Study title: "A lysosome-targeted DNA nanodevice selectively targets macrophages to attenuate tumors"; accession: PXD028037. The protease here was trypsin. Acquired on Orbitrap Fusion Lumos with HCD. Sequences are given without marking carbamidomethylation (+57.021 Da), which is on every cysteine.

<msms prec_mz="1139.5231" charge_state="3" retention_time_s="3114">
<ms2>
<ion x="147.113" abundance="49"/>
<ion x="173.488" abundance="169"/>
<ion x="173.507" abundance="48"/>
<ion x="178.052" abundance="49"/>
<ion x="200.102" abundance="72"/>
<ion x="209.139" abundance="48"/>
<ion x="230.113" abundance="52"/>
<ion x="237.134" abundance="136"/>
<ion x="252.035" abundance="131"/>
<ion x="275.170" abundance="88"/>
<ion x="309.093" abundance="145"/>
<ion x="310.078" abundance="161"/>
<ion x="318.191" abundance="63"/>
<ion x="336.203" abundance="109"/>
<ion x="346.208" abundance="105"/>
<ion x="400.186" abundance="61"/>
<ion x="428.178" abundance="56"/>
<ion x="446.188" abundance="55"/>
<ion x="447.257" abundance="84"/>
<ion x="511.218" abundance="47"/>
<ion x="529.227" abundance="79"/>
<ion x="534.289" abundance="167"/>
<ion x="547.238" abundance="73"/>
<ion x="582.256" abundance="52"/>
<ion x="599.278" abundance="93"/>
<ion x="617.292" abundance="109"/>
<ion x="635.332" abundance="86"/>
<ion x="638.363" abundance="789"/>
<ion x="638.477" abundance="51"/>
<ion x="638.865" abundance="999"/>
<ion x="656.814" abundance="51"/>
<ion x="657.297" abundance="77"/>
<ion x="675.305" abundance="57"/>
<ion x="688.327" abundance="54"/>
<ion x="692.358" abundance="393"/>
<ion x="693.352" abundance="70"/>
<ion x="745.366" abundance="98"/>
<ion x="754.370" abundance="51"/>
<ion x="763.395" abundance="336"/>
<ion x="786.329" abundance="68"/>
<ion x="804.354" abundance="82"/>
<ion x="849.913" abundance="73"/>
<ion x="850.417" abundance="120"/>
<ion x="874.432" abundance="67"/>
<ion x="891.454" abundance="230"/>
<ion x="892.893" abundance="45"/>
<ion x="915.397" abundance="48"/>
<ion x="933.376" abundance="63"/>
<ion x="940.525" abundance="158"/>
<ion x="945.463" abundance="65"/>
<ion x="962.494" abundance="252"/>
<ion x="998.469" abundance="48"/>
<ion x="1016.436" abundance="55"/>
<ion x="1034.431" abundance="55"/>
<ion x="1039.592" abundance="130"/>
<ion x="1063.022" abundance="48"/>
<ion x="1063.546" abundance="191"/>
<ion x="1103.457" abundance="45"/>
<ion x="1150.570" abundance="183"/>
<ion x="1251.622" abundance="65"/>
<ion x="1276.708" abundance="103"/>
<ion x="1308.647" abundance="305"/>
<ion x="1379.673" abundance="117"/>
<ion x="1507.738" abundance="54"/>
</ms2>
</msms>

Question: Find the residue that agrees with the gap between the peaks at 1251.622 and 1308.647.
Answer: The gap equals 57.025 and corresponds to glycine (G), which has a residue mass of 57.021.

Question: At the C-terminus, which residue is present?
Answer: K, that is, lysine.

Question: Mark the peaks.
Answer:
147.113	y1
275.170	y2
346.208	y3
447.257	y4
534.289	y5
635.332	y6
692.358	y7
763.395	y8
891.454	y9
962.494	y10
1063.546	y11
1150.570	y12
1251.622	y13
1308.647	y14
1379.673	y15
1507.738	y16
754.370	y16^2
998.469	y22^2
446.188	b5
547.238	b6
675.305	b7
933.376	b9
1034.431	b10
874.432	y9-NH3
945.463	y10-NH3
745.366	y16-H2O^2
428.178	b5-H2O
529.227	b6-H2O
786.329	b8-H2O
1103.457	b11-H2O
200.102	int. AQ
230.113	int. TQ

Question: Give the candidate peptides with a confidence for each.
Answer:
#1 GETSATQEETSTAQAGTSTAQAGTSTAQAGTSTAQK | secure